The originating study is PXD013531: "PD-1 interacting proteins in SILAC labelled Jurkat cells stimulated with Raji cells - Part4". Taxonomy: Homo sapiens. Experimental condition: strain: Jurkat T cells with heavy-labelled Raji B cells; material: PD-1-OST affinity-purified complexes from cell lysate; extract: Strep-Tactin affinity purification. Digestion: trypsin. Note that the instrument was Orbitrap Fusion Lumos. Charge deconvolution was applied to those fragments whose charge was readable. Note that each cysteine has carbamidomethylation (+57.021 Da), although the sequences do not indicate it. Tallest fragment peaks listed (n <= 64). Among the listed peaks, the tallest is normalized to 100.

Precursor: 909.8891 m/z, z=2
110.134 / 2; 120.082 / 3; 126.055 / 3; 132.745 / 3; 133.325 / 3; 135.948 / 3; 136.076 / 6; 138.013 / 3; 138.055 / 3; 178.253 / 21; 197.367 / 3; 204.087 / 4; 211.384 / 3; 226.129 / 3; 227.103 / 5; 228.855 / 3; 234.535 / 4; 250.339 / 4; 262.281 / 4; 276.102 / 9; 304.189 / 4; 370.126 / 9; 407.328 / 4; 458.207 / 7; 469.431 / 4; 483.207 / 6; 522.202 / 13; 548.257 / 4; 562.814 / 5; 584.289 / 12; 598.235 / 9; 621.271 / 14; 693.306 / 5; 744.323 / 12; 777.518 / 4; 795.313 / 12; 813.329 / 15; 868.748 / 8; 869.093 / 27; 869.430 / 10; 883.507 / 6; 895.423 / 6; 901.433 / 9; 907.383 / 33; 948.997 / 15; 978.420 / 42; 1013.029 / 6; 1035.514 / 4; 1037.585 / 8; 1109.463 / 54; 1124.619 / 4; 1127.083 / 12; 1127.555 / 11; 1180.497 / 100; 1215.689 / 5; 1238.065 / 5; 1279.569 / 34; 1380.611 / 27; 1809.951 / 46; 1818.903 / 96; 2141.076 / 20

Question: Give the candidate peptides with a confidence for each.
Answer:
1. SGMYTVAMAYCGSGNNK(+8), 0.99

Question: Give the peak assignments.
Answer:
  584.289 y6+
  744.323 y7+
  907.383 y8+
  978.420 y9+
  1109.463 y10+
  1180.497 y11+
  1279.569 y12+
  1380.611 y13+
  276.102 b3+
  522.202 b5-H2O+
  621.271 b6-H2O+
  136.076 imm(Y)

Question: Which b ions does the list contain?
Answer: b3.

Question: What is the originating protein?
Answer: 26S proteasome non-ATPase regulatory subunit 1 (PSMD1, Q99460), residues 581 to 597.

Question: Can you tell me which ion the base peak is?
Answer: At m/z 1180.497: y11+, corresponding to the last 11 residues (AMAYCGSGNNK), charge 1+.

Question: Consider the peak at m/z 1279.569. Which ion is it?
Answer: m/z 1279.569 is y12+: the last 12 residues (VAMAYCGSGNNK), charge 1+.